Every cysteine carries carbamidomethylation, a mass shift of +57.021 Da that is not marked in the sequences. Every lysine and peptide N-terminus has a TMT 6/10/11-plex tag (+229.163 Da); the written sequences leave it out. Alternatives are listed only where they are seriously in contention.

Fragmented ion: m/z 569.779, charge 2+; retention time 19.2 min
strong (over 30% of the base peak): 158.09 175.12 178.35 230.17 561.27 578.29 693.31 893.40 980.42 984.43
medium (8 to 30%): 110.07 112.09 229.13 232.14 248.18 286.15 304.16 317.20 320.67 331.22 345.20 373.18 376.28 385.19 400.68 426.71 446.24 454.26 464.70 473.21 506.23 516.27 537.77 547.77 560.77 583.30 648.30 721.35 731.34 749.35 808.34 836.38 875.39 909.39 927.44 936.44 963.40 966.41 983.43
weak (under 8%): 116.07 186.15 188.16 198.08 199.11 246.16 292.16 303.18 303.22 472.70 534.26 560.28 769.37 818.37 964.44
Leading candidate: TDDSTSGAR (0.99)
PTMs: only the fixed ones
Monoisotopic mass: 1137.5465 Da
Bonds covered: 8 of 8
Neutral mass: 1137.543 Da
Ion assignments: {"imm(R-17)": 112.09, "y1-17": 158.09, "y1": 175.12, "y2-17": 229.13, "intact tag": 230.17, "y2": 246.16, "y3-17": 286.15, "y3": 303.18, "a1": 303.22, "b1": 331.22, "y4-17": 373.18, "b2": 446.24, "y6-18": 560.28, "parent-18^2": 560.77, "b3": 561.27, "y6": 578.29, "b4": 648.30, "y7": 693.31, "a5": 721.35, "b5-18": 731.34, "b5": 749.35, "y8": 808.34, "b6-18": 818.37, "b6": 836.38, "b7-18": 875.39, "b7": 893.40, "a8": 936.44, "b8": 964.44}

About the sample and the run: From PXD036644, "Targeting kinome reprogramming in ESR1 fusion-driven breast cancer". Species in the dataset: Homo sapiens and Mus musculus. The study profiles proteome, phosphoproteome and enriched kinome of estrogen receptor-positive breast cancer patient-derived xenograft tumors, including ESR1 fusion-driven models, to find kinase reprogramming that could be targeted. Tumors were compared in multiplexed TMT experiments with deep fractionation and by targeted kinobead assays. Experimental condition: material: patient-derived xenograft tumor; clinical group: ER-positive breast cancer; fraction: 04. The protein sample was treated with trypsin for digestion. Instrument: LTQ Orbitrap, HCD.